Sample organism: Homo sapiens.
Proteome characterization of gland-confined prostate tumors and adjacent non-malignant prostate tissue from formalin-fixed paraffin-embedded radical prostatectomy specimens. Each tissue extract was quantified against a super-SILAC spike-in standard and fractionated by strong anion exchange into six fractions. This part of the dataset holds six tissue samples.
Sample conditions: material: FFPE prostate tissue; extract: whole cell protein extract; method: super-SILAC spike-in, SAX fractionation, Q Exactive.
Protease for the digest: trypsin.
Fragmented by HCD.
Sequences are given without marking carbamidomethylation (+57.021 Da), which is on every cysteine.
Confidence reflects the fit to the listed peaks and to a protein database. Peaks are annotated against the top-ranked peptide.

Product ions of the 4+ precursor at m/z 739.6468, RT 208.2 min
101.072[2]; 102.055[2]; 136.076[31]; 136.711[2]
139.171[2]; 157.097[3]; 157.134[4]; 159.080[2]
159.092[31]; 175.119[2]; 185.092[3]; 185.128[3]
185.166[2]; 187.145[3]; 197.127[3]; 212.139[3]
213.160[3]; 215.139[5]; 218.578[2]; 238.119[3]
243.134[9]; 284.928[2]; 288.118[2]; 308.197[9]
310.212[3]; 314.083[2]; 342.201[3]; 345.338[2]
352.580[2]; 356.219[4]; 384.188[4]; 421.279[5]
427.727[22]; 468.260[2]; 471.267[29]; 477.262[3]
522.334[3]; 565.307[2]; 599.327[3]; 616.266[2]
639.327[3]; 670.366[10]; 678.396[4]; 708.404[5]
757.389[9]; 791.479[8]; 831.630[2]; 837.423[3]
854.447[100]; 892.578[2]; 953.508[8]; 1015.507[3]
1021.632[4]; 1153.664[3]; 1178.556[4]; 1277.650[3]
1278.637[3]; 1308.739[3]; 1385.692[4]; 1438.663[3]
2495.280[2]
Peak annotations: [(175.119, "y1 +R"), (471.267, "y5"), (599.327, "y6 +Q"), (670.366, "y7 +A"), (757.389, "y8 +S"), (854.447, "y9 +P"), (427.727, "y9 2+"), (953.508, "y10 +V"), (477.262, "y10 2+"), (1308.739, "y13 +LEL"), (185.128, "b2 +LA"), (468.260, "b4 +WP"), (565.307, "b5 +P"), (678.396, "b6 +L"), (791.479, "b7 +L"), (1385.692, "b13"), (837.423, "y9-NH3"), (157.134, "a2"), (157.097, "PS-CO internal"), (185.092, "PS internal"), (185.166, "VL-CO internal"), (187.145, "LT-CO internal"), (197.127, "VP internal"), (213.160, "VL internal"), (215.139, "LT internal"), (243.134, "LE internal"), (288.118, "TAD internal"), (308.197, "PPL internal"), (310.212, "LVP internal"), (342.201, "VLE internal"), (356.219, "LEL internal"), (384.188, "PSAQ internal"), (421.279, "PPLL internal"), (101.072, "imm. Q"), (102.055, "imm. E"), (136.076, "imm. Y"), (159.092, "imm. W")]
Suggested sequence: LAWPPLLTADSGYYVLELVPSAQPGAAR (confidence 99%)
PTMs: none
Formula: C138H211N33O39
Share of listed intensity explained: 84%
From protein: von Willebrand factor A domain-containing protein 1 (VWA1, Q6PCB0)
Organism: Homo sapiens
Observed mass: 2954.558 Da